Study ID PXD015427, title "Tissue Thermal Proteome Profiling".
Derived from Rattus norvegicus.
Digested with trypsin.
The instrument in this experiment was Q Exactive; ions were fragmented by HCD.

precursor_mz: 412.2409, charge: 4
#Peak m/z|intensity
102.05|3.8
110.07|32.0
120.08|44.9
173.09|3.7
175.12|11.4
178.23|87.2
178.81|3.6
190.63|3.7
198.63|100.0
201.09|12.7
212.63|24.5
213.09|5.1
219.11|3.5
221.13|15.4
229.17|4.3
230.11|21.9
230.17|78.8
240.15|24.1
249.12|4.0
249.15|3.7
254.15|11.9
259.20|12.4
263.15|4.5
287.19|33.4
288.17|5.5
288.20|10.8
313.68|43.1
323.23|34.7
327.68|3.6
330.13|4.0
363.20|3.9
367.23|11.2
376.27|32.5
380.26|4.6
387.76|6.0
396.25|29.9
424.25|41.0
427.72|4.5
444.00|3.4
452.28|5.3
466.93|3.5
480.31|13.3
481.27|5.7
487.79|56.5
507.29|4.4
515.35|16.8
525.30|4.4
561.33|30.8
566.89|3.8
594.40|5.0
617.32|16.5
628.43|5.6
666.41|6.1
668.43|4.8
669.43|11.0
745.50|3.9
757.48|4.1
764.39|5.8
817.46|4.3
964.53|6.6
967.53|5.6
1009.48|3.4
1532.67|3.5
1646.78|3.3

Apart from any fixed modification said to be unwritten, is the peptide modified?
Yes. The peptide carries the following: a TMT 6/10/11-plex tag on the N-terminus and a TMT 6/10/11-plex tag on K10.

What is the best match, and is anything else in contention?
[TMT6plex]-GHTFAEELRK[TMT6plex] [confident, 99%]

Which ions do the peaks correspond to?
102.05 → imm(E)
110.07 → imm(H)
120.08 → imm(F)
173.09 → int. AE-CO
201.09 → int. AE
212.63 → b2^2
219.11 → int. FA
221.13 → int. TF-CO
230.17 → cleaved tag
249.12 → int. TF
254.15 → b3-H2O^2
259.20 → a1
263.15 → b3^2
287.19 → b1
323.23 → y3^2
327.68 → b4-H2O^2
330.13 → int. AEE
363.20 → b5-H2O^2
376.27 → y1
387.76 → y4^2
396.25 → a2
424.25 → b2
427.72 → b6-H2O^2
452.28 → y5^2
487.79 → y6^2
507.29 → b3-H2O
515.35 → y2-NH3
525.30 → b3
561.33 → y7^2
628.43 → y3-NH3
757.48 → y4-NH3

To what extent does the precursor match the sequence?
Theoretical m/z 412.2411; mass error -0.5 ppm.

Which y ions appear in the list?
y1, y3, y4, y5, y6 and y7.

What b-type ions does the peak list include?
b1, b2 and b3.